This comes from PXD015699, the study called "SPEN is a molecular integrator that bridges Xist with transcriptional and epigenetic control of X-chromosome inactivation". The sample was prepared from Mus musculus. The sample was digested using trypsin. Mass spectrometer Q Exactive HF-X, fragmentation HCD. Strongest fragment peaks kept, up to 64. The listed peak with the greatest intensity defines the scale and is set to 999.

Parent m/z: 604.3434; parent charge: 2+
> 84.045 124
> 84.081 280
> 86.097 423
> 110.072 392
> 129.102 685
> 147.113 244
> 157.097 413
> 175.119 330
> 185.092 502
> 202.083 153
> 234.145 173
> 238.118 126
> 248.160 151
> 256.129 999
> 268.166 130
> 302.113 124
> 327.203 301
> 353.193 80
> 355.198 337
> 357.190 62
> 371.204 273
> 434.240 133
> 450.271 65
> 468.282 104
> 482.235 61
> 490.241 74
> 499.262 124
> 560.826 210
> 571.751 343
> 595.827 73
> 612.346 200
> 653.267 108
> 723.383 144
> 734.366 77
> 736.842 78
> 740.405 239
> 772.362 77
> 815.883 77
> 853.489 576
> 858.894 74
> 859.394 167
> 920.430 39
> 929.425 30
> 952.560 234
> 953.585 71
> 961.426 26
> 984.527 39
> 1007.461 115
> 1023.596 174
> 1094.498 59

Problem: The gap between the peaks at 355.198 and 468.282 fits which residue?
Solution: A residue mass of 113.084, that of leucine or isoleucine (L/I), matches the observed gap of 113.084.

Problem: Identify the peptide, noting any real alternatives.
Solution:
1. SPAVLQLQHSK [near certain, 99%]

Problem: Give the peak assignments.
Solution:
ion	m/z
immonium Q-NH3	84.045
immonium K-NH3	84.081
immonium L/I	86.097
immonium H	110.072
y1-H2O	129.102
y1	147.113
a2	157.097
b2	185.092
y2	234.145
b3-H2O	238.118
b3	256.129
internal PAV	268.166
a4	327.203
y3-H2O	353.193
b4	355.198
y3	371.204
b5-H2O	450.271
b5	468.282
y4-NH3	482.235
y4	499.262
y10++	560.826
p-NH3++	595.827
y5	612.346
y6-NH3	723.383
y6	740.405
y7	853.489
y8	952.560
y9	1023.596
Likely interfering peptide: LSSGEDTTELR/2 at m/z 604.29, with y1 175.119, y6 734.366, y8 920.430, y9 1007.461, y10 1094.498